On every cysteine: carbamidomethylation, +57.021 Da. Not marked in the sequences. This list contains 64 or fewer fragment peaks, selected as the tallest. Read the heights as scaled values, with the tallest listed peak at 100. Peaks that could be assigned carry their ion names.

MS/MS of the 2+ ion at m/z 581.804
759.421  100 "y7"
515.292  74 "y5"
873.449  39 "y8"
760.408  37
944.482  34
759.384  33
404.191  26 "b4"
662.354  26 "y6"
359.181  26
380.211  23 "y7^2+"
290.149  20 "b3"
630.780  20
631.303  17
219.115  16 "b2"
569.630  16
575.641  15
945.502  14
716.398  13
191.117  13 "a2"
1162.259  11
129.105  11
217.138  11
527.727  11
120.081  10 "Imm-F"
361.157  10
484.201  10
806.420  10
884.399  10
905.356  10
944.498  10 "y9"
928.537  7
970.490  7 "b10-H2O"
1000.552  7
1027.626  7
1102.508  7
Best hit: AFANPFPAATR
Probability correct: 99%
Not ruled out: none close
Modified residues: none
Chemical formula: C54H79N15O14
Calculated mass: 1161.5931 Da
Explained intensity: 51%
Backbone bonds with an ion: 5 of 10
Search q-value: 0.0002
Taxon: Fasciola hepatica
Precursor neutral mass: 1161.593 Da

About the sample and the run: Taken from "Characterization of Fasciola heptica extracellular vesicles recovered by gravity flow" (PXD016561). The sample was taken from Fasciola hepatica. Sample conditions: material: extracellular vesicles from excretory-secretory products; time: adult stage, 5 h culture; extract: gravity flow dialysis isolation. Cleaved with trypsin.